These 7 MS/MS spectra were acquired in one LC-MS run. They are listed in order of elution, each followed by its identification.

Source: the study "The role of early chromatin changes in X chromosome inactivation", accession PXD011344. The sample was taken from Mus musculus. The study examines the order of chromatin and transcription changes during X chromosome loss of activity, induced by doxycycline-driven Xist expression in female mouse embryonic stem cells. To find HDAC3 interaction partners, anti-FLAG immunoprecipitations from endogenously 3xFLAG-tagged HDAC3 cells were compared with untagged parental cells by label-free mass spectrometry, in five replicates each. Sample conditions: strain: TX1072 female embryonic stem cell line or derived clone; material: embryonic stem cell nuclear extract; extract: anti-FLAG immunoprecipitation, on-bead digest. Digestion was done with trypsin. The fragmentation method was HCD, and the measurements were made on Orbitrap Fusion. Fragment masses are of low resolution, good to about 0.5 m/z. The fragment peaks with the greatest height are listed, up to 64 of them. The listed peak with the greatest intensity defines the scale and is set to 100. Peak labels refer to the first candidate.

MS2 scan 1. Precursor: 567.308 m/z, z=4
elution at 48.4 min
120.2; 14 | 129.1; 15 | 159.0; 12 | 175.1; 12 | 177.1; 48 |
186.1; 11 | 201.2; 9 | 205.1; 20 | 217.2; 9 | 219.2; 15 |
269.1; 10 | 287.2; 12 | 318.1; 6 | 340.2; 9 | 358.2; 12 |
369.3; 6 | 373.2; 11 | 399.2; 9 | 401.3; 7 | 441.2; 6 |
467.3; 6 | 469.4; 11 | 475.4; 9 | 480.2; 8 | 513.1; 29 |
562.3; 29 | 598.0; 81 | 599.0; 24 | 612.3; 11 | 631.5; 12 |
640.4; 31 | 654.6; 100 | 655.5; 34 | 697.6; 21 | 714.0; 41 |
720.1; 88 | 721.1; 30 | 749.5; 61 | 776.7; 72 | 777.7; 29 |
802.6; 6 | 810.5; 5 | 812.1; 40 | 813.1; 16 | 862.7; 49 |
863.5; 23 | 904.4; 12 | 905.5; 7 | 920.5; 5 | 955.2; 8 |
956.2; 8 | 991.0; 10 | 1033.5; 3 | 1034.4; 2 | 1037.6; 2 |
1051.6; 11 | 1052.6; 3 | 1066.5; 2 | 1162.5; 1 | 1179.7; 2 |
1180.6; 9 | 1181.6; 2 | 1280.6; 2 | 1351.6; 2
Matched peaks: 175.1 [y1]; 373.2 [y3]; 469.4 [y8 2+]; 513.1 [y9 2+]; 562.3 [y10 2+]; 598.0 [y11 2+]; 399.2 [y11 3+]; 654.6 [y12 2+]; 720.1 [y13 2+]; 776.7 [y14 2+]; 812.1 [y15 2+]; 862.7 [y16 2+]; 955.2 [y18 2+]; 991.0 [y19 2+]; 159.0 [b2]; 287.2 [b3]; 358.2 [b4]; 920.5 [y8-NH3]; 269.1 [b3-H2O]; 340.2 [b4-H2O]; 810.5 [b9-H2O]; 1037.6 [b21-H2O 2+]
Putative peptide: ASQAGQTALMLAVSHGRVDVVR
Probability: 0.99
Could also be: -
Monoisotopic mass: 2265.2012 Da
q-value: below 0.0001

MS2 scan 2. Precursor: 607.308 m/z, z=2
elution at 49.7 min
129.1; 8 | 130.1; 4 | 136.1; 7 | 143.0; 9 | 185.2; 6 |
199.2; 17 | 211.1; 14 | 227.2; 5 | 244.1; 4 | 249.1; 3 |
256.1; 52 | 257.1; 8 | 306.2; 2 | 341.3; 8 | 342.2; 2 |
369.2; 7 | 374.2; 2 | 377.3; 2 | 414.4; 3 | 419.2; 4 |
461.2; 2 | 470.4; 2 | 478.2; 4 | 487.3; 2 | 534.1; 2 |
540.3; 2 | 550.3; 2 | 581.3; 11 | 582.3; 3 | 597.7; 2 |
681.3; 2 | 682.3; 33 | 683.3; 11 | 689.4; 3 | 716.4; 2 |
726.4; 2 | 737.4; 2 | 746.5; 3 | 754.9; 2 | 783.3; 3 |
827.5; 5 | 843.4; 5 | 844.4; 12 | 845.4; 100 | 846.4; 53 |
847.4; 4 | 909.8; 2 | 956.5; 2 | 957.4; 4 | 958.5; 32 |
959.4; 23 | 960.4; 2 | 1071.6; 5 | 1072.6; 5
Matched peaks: 377.3 [y3]; 478.2 [y4]; 581.3 [y5]; 682.3 [y6]; 845.4 [y7]; 958.5 [y8]; 1071.6 [y9]; 143.0 [b2]; 256.1 [b3]; 369.2 [b4]; 461.2 [y4-NH3]; 827.5 [y7-H2O]; 341.3 [a4]; 136.1 [imm Y]; 582.3 [y5 M+1]; 683.3 [y6 M+1]; 846.4 [y7 M+1]; 959.4 [y8 M+1]
Putative peptide: AALIYTCTVCR
Probability: 0.99
Could also be: -
Monoisotopic mass: 1212.5995 Da
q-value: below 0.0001

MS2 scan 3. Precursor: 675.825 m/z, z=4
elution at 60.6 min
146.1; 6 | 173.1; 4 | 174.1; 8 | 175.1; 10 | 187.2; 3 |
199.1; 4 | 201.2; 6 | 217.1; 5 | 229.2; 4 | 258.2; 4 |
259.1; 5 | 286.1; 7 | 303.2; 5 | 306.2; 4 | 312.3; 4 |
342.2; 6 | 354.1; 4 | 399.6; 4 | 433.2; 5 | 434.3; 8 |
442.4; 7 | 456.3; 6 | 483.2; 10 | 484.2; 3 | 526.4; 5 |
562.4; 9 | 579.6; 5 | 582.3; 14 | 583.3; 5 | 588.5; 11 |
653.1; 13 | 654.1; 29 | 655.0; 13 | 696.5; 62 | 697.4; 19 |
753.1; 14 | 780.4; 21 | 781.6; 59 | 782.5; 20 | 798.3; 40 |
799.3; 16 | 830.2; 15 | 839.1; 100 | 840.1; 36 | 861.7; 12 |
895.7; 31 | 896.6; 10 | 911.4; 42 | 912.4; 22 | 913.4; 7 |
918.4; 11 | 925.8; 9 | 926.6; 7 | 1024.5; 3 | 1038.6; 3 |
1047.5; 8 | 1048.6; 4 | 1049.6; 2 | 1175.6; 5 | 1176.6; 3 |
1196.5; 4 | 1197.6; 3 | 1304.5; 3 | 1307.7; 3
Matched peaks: 175.1 [y1]; 306.2 [y2]; 434.3 [y3]; 562.4 [y4]; 918.4 [y7]; 1047.5 [y8]; 1175.6 [y9]; 588.5 [y9 2+]; 1304.5 [y10]; 653.1 [y10 2+]; 696.5 [y11 2+]; 753.1 [y12 2+]; 781.6 [y13 2+]; 839.1 [y14 2+]; 895.7 [y15 2+]; 217.1 [b2]; 354.1 [b3]; 483.2 [b4]; 582.3 [b5]; 798.3 [b7]; 911.4 [b8]; 456.3 [b8 2+]; 1024.5 [b9]; 1196.5 [b11]; 199.1 [b2-H2O]; 780.4 [b7-H2O]; 484.2 [b4 M+1]; 583.3 [b5 M+1]; 799.3 [b7 M+1]; 912.4 [b8 M+1]; 1048.6 [y8 M+1]; 1176.6 [y9 M+1]; 1197.6 [b11 M+1]
Putative peptide: SEHEVSEIIDGLSEQENLEKQMR
Probability: 0.99
Could also be: -
Monoisotopic mass: 2699.2708 Da
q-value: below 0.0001

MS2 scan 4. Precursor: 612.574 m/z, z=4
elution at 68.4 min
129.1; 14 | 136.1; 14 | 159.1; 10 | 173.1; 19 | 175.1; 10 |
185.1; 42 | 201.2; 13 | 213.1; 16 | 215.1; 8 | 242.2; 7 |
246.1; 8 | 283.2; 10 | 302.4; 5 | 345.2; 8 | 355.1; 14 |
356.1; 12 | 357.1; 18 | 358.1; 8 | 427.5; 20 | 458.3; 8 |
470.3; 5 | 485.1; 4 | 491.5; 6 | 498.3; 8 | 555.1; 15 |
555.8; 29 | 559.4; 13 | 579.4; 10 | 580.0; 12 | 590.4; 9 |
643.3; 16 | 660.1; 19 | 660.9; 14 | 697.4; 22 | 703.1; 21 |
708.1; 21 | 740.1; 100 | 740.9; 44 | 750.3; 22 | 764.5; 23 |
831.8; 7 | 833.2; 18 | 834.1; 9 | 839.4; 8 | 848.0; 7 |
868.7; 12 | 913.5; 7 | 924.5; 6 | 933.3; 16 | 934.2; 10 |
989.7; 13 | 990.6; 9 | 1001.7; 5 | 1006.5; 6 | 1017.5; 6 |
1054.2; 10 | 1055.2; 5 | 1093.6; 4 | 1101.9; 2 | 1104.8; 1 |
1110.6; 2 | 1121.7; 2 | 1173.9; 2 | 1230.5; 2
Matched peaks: 175.1 [y1]; 427.5 [y7 2+]; 643.3 [y11 2+]; 708.1 [y12 2+]; 764.5 [y13 2+]; 833.2 [y14 2+]; 555.8 [y14 3+]; 868.7 [y15 2+]; 579.4 [y15 3+]; 933.3 [y16 2+]; 989.7 [y17 2+]; 660.1 [y17 3+]; 1054.2 [y18 2+]; 703.1 [y18 3+]; 213.1 [b2]; 470.3 [b4]; 185.1 [a2]; 740.1 [b13 2+ or y6]
Putative peptide: VLQEIEAHIEGMEDLQAPLRR
Probability: 0.99
Could also be: -
Monoisotopic mass: 2446.2638 Da
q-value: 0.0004

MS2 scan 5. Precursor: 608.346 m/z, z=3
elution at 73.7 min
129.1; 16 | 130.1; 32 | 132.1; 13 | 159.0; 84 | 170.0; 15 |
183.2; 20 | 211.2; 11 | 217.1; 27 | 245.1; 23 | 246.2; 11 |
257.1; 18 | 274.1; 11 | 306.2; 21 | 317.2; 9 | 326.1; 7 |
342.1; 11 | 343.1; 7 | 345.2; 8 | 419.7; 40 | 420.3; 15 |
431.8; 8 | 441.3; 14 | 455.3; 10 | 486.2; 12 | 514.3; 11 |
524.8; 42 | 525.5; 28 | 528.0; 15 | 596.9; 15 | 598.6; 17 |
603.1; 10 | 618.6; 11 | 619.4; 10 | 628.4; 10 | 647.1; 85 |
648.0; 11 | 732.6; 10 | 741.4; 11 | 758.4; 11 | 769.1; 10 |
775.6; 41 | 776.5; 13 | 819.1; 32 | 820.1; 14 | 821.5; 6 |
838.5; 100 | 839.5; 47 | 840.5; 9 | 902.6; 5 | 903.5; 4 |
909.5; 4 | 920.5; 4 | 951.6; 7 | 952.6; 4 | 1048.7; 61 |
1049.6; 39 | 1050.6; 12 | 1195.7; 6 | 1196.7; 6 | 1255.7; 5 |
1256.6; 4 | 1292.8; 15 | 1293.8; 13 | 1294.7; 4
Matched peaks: 741.4 [y6]; 838.5 [y7]; 419.7 [y7 2+]; 951.6 [y8]; 1048.7 [y9]; 524.8 [y9 2+]; 1195.7 [y10]; 598.6 [y10 2+]; 1292.8 [y11]; 647.1 [y11 2+]; 431.8 [y11 3+]; 775.6 [y14 2+]; 819.1 [y15 2+]; 274.1 [b2]; 628.4 [b6]; 129.1 [y1-H2O]; 130.1 [y1-NH3]; 821.5 [y7-NH3]; 159.0 [imm W]; 839.5 [y7 M+1]; 952.6 [y8 M+1]; 1049.6 [y9 M+1]; 1293.8 [y11 M+1]
Putative peptide: WSSGLPFPIPPREVIK
Probability: 0.99
Could also be: -
Monoisotopic mass: 1822.0141 Da
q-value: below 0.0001

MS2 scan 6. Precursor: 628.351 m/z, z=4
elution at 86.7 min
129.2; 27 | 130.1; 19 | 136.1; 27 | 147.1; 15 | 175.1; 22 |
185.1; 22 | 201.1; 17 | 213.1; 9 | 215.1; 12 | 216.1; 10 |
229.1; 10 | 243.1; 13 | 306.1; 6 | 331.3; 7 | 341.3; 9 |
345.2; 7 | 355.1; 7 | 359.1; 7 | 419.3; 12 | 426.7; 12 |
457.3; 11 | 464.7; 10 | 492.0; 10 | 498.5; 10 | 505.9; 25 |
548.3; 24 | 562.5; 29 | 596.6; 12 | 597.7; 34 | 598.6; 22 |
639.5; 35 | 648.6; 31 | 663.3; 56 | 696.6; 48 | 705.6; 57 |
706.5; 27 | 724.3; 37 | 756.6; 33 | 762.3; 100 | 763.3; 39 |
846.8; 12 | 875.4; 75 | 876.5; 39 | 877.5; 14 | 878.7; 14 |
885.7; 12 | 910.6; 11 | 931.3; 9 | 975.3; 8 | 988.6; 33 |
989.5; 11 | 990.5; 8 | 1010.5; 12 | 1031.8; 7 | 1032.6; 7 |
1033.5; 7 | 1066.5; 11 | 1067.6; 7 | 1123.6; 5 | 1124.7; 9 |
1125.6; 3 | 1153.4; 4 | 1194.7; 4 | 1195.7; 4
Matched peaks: 175.1 [y1]; 306.1 [y2]; 419.3 [y3]; 548.3 [y4]; 663.3 [y5]; 875.4 [y7]; 988.6 [y8]; 129.2 [b2 2+]; 1010.5 [b9]; 505.9 [b9 2+]; 1123.6 [b10]; 562.5 [b10 2+]; 1194.7 [b11]; 597.7 [b11 2+]; 648.6 [b12 2+]; 705.6 [b13 2+]; 639.5 [b12-H2O 2+]; 696.6 [b13-H2O 2+]; 229.1 [a2]; 762.3 [y6 or b14 2+]; 876.5 [y7 M+1]; 989.5 [y8 M+1]
Putative peptide: KQLLHSCTVIATNILLVDEIMR
Probability: 0.99
Could also be: -
Monoisotopic mass: 2509.3760 Da
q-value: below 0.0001

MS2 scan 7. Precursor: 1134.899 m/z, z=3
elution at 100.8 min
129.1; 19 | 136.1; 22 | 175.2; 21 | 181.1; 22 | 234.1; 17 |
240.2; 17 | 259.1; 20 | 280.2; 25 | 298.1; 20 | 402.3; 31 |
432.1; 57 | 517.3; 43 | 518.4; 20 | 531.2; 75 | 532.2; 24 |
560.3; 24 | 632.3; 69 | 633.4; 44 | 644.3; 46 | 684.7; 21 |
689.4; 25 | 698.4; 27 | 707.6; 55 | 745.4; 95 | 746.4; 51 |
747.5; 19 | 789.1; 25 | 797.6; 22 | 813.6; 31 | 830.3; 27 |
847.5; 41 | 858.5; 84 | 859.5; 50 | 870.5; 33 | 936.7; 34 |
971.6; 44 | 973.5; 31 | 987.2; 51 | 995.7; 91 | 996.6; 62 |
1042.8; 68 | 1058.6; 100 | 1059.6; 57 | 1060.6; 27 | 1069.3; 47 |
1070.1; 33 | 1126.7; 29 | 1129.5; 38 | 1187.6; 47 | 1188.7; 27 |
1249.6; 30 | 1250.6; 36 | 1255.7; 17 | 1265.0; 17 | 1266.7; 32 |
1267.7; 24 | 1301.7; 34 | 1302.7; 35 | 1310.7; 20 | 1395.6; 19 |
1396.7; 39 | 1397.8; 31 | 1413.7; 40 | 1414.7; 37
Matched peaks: 175.2 [y1]; 402.3 [y3]; 517.3 [y4]; 259.1 [y4 2+]; 632.3 [y5]; 745.4 [y6]; 858.5 [y7]; 971.6 [y8]; 1058.6 [y9]; 1187.6 [y10]; 1301.7 [y11]; 995.7 [y17 2+]; 1069.3 [y18 2+]; 129.1 [b2 2+]; 1266.7 [b10]; 1413.7 [b11]; 707.6 [b11 2+]; 987.2 [b16 2+]; 240.2 [b2-NH3]; 1249.6 [b10-NH3]; 1396.7 [b11-NH3]; 797.6 [b13-H2O 2+]; 136.1 [imm Y]; 518.4 [y4 M+1]; 746.4 [y6 M+1]; 859.5 [y7 M+1]; 1059.6 [y9 M+1]; 1188.7 [y10 M+1]; 1267.7 [b10 M+1]; 1397.8 [b11-NH3 M+1]; 1414.7 [b11 M+1]
Putative peptide: QKDVDKEFYLFPTVFDENESLLLDDNIR
Probability: 0.99
Could also be: -
Monoisotopic mass: 3401.6667 Da
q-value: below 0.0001